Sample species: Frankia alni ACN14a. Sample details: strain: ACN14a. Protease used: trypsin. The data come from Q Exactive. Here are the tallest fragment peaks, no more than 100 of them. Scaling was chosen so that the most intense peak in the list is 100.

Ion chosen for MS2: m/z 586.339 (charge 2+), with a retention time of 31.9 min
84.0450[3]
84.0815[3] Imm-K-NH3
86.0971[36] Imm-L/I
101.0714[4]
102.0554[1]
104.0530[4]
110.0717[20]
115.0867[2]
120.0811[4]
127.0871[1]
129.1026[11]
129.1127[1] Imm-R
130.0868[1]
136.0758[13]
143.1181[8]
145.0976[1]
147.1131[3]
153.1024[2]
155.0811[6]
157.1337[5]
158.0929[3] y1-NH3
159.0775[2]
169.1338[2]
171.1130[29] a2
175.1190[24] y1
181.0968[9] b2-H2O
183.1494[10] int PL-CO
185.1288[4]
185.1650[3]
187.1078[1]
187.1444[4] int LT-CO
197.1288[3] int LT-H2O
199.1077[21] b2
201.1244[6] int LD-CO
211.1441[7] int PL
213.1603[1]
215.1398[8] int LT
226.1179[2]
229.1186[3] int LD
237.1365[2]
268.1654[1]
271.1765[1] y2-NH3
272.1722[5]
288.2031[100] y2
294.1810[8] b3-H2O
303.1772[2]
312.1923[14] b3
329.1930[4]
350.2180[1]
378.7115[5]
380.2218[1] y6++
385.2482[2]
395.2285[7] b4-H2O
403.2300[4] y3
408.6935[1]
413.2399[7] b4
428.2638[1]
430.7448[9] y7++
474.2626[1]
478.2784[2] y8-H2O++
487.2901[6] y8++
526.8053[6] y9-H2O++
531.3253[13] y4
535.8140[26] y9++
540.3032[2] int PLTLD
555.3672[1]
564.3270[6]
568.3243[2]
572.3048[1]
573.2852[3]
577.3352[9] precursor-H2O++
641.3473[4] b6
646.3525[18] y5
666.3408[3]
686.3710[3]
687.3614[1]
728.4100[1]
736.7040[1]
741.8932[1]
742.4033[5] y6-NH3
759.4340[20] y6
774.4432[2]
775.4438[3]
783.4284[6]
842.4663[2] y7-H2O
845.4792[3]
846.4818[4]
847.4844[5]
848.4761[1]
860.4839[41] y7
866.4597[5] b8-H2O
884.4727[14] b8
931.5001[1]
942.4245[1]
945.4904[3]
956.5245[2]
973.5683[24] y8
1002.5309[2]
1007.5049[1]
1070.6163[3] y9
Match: TPLTLDKDLR 99%
PTMs: none
Calculated monoisotopic mass: 1170.6608 Da
Matched intensity: 73%
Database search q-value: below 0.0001